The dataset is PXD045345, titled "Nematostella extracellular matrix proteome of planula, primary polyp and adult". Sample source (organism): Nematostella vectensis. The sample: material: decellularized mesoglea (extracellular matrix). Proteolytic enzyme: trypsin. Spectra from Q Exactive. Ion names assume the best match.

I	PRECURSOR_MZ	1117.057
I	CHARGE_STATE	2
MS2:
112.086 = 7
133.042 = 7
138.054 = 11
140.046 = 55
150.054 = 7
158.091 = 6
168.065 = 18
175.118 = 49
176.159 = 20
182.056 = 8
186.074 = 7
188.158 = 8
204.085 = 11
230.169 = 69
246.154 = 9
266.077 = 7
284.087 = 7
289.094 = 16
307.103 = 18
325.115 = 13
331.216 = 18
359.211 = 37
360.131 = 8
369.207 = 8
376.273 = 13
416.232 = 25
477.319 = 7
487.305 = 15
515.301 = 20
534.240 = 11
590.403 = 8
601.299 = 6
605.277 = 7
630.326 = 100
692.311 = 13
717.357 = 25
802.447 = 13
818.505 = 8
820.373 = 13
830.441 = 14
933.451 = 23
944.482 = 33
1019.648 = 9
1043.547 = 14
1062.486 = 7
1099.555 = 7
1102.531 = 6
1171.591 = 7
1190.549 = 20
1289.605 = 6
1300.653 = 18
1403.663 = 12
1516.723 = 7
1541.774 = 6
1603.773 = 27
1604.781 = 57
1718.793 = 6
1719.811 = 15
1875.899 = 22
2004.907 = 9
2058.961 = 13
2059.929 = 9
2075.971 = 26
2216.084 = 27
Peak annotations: 175.12: y1 +R, 246.15: y2 +A, 534.24: y4 +C[+57.0215]Q, 605.28: y5 +A, 692.31: y6 +S, 820.37: y7 +Q, 933.45: y8 +L, 1062.49: y9 +E, 1190.55: y10 +Q, 1289.61: y11 +V, 1403.66: y12 +N, 1516.72: y13 +L, 1603.77: y14 +S, 1718.79: y15 +D, 359.21: b1 +[+229.1629]-E, 416.23: b2 +G, 515.30: b3 +V, 630.33: b4 +D, 717.36: b5 +S, 830.44: b6 +L, 944.48: b7 +N, 1043.55: b8 +V, 1171.59: b9 +Q, 1300.65: b10 +E, 1541.77: b12 +LQ, 2058.96: b17, 158.09: y1-17, 331.22: a1, 487.31: a3, 802.45: a6, 289.09: C[+57.0215]Q internal, 360.13: AC[+57.0215]Q internal, 112.09: immonium R-17, 133.04: immonium C(cam), 230.17: tag ion
Best hit: [+229.1629]-EGVDSLNVQELQSAC[+57.0215]QAR
Confidence in the match: confident, 99%
Modifications: a TMT 6/10/11-plex tag on the N-terminus and carbamidomethylation on C15
Elemental formula: C88[13C]4H154N27[15N]O34S
Calculated mass: 2232.1007 Da
Bond coverage: 16 of 17
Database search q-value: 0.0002
Measured neutral mass: 2232.099 Da